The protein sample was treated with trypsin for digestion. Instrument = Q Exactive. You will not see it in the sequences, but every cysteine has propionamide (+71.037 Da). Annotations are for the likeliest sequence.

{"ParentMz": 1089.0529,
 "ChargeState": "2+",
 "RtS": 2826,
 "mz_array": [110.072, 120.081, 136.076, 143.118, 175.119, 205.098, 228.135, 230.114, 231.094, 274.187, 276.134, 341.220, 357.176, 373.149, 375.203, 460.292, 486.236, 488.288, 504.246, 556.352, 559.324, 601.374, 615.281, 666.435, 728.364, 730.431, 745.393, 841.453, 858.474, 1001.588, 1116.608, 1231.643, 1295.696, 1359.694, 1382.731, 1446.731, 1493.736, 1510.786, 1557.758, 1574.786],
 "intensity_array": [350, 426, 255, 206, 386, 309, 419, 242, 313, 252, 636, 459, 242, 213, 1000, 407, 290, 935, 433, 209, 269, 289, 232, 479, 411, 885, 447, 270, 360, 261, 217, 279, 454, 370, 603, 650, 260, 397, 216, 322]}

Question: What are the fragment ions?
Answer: [(730.43, "y6"), (1446.73, "y14"), (276.13, "b3"), (1382.73, "y14-CH4SO"), (666.44, "y6-CH4SO"), (1295.70, "y13-CH4SO"), (504.25, "b5"), (120.08, "imm. F"), (1510.79, "y15-CH4SO"), (175.12, "y1"), (1359.69, "y13"), (1574.79, "y15"), (205.10, "b2"), (486.24, "b5-H2O"), (1231.64, "y11"), (1001.59, "y9"), (274.19, "y2"), (357.18, "internal-GALD"), (1116.61, "y10"), (1557.76, "y15-NH3")]

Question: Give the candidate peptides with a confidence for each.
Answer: FGALDVQSGADDTGLPM[+15.9949]LVVR
Estimated probability: 99%
Not ruled out: none close

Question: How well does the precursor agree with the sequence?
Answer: By calculation the m/z is 1089.0490, which means an error of +3.6 ppm.